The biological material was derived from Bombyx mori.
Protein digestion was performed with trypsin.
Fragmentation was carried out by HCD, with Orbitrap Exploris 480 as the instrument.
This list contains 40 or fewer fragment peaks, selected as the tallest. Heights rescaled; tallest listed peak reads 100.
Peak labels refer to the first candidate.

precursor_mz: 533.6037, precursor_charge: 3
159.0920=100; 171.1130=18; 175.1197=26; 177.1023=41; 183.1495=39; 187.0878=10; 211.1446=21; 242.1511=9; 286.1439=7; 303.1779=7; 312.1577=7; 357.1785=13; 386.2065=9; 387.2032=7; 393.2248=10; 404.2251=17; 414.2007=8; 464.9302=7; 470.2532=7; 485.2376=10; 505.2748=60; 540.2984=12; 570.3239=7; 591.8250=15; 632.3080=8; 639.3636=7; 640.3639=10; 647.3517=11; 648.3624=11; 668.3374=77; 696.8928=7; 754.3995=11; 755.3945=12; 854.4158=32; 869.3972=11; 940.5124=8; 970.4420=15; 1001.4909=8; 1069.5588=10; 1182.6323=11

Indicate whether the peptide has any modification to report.
No, there is none to report.

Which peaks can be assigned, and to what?
imm(W): 159.0920
b2: 171.1130
y1: 175.1197
b3: 242.1511
y2: 303.1779
b4: 357.1785
a5: 386.2065
y3-NH3: 387.2032
y3: 404.2251
b5: 414.2007
y4: 505.2748
y5: 668.3374
y6: 854.4158
y7: 1001.4909

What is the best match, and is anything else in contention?
1. IGADGLAFWYTTQR (prob. 99%)

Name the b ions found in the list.
b2, b3, b4 and b5.

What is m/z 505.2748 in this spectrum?
Ion y4 is the peak at m/z 505.2748: the last 4 residues (TTQR), charge 1+.

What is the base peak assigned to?
m/z 159.0920 represents imm(W), namely the immonium ion of tryptophan.

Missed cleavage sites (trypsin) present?
Missed cleavages: none.